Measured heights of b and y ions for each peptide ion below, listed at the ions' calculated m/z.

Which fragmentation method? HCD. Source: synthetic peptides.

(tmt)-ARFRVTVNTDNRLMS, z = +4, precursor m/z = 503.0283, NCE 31
106.050 320 <y1>
237.090 70 <y2>
320.870 130 <b6^3>
391.907 490 <b8^3>
425.589 170 <b9^3>
463.932 1000 <b10^3>
480.801 80 <b6^2>
553.980 410 <b12^3>
587.356 320 <b8^2>
591.674 310 <b13^3>
620.318 500 <y5>
635.354 350 <b14^3>
735.345 200 <y6>
836.393 130 <y7>

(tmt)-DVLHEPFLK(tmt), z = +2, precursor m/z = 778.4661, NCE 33
345.197 270 <b1>
376.276 250 <y1>
444.266 340 <b2>
460.756 10 <b6^2>
489.360 110 <y2>
500.295 30 <y6^2>
534.290 10 <b7^2>
557.350 450 <b3>
606.371 20 <y8^2>
636.428 40 <y3>
694.409 310 <b4>
733.481 1000 <y4>
823.451 480 <b5>
862.524 210 <y5>
920.504 10 <b6>
999.582 170 <y6>
1067.572 20 <b7>
1112.667 60 <y7>
1180.656 30 <b8>
1211.735 30 <y8>

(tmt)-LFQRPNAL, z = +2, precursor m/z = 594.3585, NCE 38
132.102 308 <y1>
203.139 212 <y2>
343.254 923 <b1>
387.745 904 <b4^2>
414.235 615 <y4>
436.271 154 <b5^2>
490.323 942 <b2>
493.293 481 <b6^2>
528.811 654 <b7^2>
570.336 192 <y5>
618.381 731 <b3>
698.394 308 <y6>
774.482 115 <b4>
845.463 1000 <y7>

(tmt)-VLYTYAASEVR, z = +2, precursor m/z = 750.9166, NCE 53
175.119 840 <y1>
274.187 520 <y2>
329.239 1000 <b1>
403.230 40 <y3>
442.323 590 <b2>
490.262 20 <y4>
561.299 20 <y5>
605.386 290 <b3>
632.336 20 <y6>
706.434 220 <b4>
795.400 10 <y7>
869.497 50 <b5>
940.534 10 <b6>

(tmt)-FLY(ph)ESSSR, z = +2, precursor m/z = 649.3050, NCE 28
175.119 930 <y1>
262.151 520 <y2>
349.183 250 <y3>
377.239 740 <b1>
436.215 1000 <y4>
490.323 330 <b2>
733.352 180 <b3>
808.287 170 <y6>
862.395 600 <b4>
921.371 430 <y7>
949.427 200 <b5>
1036.459 190 <b6>
1123.491 230 <b7>

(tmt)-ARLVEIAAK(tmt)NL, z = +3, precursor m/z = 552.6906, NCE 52
132.102 56 <y1>
229.158 806 <b2^2>
285.700 111 <b3^2>
301.207 333 <b1>
335.234 97 <b4^2>
399.755 1000 <b5^2>
456.297 250 <b6^2>
457.308 264 <b2>
491.816 250 <b7^2>
527.335 42 <b8^2>
570.393 69 <b3>
603.403 153 <y3>
669.461 97 <b4>
674.440 125 <y4>
745.477 139 <y5>
798.503 569 <b5>
858.561 28 <y6>
911.588 125 <b6>
982.625 125 <b7>
1053.662 69 <b8>

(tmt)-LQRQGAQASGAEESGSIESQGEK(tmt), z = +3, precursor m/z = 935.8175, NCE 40
343.254 180 <b1>
376.276 790 <y1>
471.313 170 <b2>
505.318 200 <y2>
506.298 190 <b7^2>
541.817 180 <b8^2>
562.340 1000 <y3>
585.333 140 <b9^2>
613.844 360 <b10^2>
649.362 280 <b11^2>
690.398 200 <y4>
713.884 460 <b12^2>
777.430 830 <y5>
778.405 580 <b13^2>
821.921 240 <b14^2>
850.432 240 <b15^2>
893.948 480 <b16^2>
906.473 510 <y6>
1019.557 190 <y7>
1106.589 150 <y8>
1163.611 180 <y9>
1250.643 200 <y10>